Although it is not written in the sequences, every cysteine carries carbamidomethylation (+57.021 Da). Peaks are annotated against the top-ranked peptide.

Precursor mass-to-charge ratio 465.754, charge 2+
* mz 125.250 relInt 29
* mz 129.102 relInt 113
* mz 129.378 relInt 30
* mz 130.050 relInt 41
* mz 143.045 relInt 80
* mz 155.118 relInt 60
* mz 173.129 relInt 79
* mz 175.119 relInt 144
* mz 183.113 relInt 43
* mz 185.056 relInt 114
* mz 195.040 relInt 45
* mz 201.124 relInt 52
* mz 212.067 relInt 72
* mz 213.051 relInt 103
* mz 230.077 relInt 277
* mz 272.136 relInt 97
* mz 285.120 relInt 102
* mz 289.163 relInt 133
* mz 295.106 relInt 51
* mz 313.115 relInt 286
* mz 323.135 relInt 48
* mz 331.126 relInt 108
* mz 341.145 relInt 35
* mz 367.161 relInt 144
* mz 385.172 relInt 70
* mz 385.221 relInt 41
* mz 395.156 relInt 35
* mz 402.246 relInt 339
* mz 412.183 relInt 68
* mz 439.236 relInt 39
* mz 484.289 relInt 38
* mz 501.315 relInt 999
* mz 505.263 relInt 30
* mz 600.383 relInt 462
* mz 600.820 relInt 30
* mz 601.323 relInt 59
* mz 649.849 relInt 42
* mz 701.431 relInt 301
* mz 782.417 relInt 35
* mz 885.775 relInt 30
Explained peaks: 173.129 (int. TV-CO) | 175.119 (y1) | 183.113 (int. TV-H2O) | 201.124 (int. TV) | 212.067 (b2-H2O) | 213.051 (b2-NH3) | 230.077 (b2) | 272.136 (y2-NH3) | 289.163 (y2) | 313.115 (b3-H2O) | 331.126 (b3) | 385.221 (y3-NH3) | 402.246 (y3) | 412.183 (b4-H2O) | 484.289 (y4-NH3) | 501.315 (y4) | 600.383 (y5) | 701.431 (y6)
Putative peptide: DNTVVLNR - confident
PTMs: none; Formula: C38H67N13O14; Calculated monoisotopic mass: 929.4930 Da; Intensity explained: 74%; Bond coverage: 6 of 7; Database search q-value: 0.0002; Measured neutral mass: 929.493 Da

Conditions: Proteolysis was carried out with Asp-N. Which instrument and fragmentation? Orbitrap Exploris 480 and HCD.